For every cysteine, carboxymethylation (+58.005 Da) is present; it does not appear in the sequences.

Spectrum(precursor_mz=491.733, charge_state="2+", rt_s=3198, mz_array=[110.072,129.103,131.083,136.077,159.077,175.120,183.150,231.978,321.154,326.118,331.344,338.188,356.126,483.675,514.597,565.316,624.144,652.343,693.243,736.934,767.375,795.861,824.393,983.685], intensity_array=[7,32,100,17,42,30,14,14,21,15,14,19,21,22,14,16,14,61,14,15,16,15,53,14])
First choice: SAGDSNIYR (secure)
Modifications: none | Monoisotopic mass: 981.4516 Da | Share of listed intensity explained: 63% | Backbone bonds with an ion: 6 of 8 | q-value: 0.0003 | Protein match: Isoform 3 of Actin-binding LIM protein 3 (ABLIM3, O94929-3) | Protein's organism: Homo sapiens
Matched peaks: y1 (175.120), y2 (338.188), y4 (565.316), y5 (652.343), y6 (767.375), y7 (824.393), b2 (159.077), y2-17 (321.154), a2 (131.083), imm. Y (136.077)

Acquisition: Sample organism: Homo sapiens. Recorded for this sample: material: immortalized podocytes, streptavidin pulldown; treatment: BioID bait Cdc42; genotype: nucleotide-free mutant. Proteolytic enzyme: trypsin. MS used: Orbitrap Fusion.